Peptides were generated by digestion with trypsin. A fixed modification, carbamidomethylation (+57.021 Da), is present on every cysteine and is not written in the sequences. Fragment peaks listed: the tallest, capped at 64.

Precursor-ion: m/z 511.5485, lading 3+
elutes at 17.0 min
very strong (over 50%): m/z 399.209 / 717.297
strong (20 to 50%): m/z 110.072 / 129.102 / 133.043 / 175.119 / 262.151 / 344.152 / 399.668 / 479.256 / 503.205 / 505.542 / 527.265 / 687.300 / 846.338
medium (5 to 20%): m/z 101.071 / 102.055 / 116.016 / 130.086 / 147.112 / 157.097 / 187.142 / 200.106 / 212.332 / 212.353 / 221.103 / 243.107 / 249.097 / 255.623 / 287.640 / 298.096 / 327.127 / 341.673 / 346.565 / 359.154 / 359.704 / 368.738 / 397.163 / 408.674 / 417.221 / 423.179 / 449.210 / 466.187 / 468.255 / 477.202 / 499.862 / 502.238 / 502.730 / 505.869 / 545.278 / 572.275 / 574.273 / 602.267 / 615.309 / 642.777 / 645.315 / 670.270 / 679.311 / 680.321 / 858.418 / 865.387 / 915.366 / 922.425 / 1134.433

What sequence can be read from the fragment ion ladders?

Precursor at m/z 511.5485 and 3+, hence neutral mass 1531.624 Da.

Start at 19.018 (water plus a proton) and follow the y series from the C-terminus:
y1 175.119: +156.101 = R
y2 262.151: +87.032 = S
y3 399.209: +137.058 = H
y4 527.265: +128.056 = Q
y5 687.300: +160.035 = C(+57.02)
Gap between the last y ion and the whole peptide (MH+): 845.33 = a gap, not read here

b fragments, read from the N-terminus, starting with one proton (1.007):
b 503.205: +502.198 = a gap, not read here
b 602.267: +99.062 = V
b 717.297: +115.030 = D
b 846.338: +129.041 = E
b 1134.433: +288.095 = a gap that fits C(+57.02) + Q (order open)
From the final b ion to the whole peptide (MH+ minus water): 380.19 = a gap, not read here

These singly charged ions give only part of the sequence: [502.198]VDECQHSR.

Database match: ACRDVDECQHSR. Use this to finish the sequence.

Gap 502.198 -> AC[+57.0215]RD (502.196)
Its calculated mass is 1531.626 Da, and the precursor gives 1531.624.

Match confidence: 99%
Fragment matches:
Imm-Q: 101.071
Imm-E: 102.055
Imm-H: 110.072
Imm-C(cam): 133.043
y1+: 175.119
y3++: 200.106
y4-NH3++: 255.623
y2+: 262.151
y5++: 344.152
b6++: 359.154
y3+: 399.209
y6-H2O++: 399.668
y6++: 408.674
y7++: 466.187
b4+: 503.205
prec-H2O+++: 505.542
prec-NH3+++: 505.869
y4+: 527.265
a5+: 574.273
b5+: 602.267
y10-NH3++: 642.777
y5-NH3+: 670.270
y5+: 687.300
b6+: 717.297
b7+: 846.338
b9+: 1134.433